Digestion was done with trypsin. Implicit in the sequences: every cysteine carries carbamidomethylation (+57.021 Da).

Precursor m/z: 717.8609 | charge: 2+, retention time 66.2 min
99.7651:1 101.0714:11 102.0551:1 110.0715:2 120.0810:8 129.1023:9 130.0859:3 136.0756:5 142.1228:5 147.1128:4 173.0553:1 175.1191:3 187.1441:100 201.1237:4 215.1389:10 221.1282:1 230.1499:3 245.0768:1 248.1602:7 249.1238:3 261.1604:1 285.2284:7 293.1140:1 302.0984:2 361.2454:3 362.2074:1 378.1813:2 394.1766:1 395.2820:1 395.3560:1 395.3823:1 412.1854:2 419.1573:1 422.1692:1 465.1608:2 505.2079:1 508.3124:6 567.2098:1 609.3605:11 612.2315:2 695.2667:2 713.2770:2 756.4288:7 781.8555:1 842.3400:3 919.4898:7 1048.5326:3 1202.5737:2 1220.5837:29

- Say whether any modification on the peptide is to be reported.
  None to report.

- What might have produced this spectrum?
  TIGDEYFTFITK (prob. 99%)

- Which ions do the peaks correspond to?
  147.11 y1 | 248.16 y2 | 361.25 y3 | 508.31 y4 | 609.36 y5 | 756.43 y6 | 919.49 y7 | 1048.53 y8 | 1220.58 y10 | 215.14 b2 | 129.10 y1-H2O | 130.09 y1-NH3 | 230.15 y2-H2O | 1202.57 y10-H2O | 187.14 a2 | 173.06 int GD | 221.13 int FT-CO | 245.08 int DE | 249.12 int FT | 261.16 int FI | 293.11 int EY | 302.10 int GDE | 362.21 int TFI | 394.18 int YFT-H2O | 412.19 int YFT | 465.16 int GDEY | 102.06 immonium E | 120.08 immonium F | 136.08 immonium Y

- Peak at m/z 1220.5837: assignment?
  The peak at m/z 1220.5837 is the ion y10, which here means the last 10 residues (GDEYFTFITK), charge 1+.

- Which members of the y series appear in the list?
  y1, y2, y3, y4, y5, y6, y7, y8 and y10.